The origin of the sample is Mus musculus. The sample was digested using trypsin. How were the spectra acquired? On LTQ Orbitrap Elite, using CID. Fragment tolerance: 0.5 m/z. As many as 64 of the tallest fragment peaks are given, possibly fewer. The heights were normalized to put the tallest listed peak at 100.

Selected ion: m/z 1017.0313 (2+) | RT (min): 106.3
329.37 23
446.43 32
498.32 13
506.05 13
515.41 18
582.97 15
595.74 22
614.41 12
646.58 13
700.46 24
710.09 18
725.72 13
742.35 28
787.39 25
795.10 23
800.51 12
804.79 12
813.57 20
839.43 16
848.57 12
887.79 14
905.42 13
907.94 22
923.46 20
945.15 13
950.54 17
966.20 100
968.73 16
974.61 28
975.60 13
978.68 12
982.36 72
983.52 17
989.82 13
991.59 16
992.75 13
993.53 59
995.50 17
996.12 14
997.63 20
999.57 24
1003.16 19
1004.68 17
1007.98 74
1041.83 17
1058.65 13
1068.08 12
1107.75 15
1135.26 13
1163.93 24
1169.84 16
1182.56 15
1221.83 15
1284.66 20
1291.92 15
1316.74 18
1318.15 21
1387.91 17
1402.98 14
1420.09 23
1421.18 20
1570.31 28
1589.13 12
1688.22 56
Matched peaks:
446.43 y4
646.58 y6
1107.75 y10
1291.92 y12
1420.09 y13
945.15 y18++
515.41 b5
614.41 b6
742.35 b7
813.57 b8
1041.83 b10
1169.84 b11
1316.74 b12
1387.91 b13
329.37 y3-H2O
700.46 y7-NH3
974.61 y9-H2O
1007.98 prec-H2O++
975.60 y9-H2O M+1
1421.18 y13 M+1
Best match: (cam)-SGELAVQALDQFATVVEAK (prob. 70%)
Neutral mass: 2032.048 Da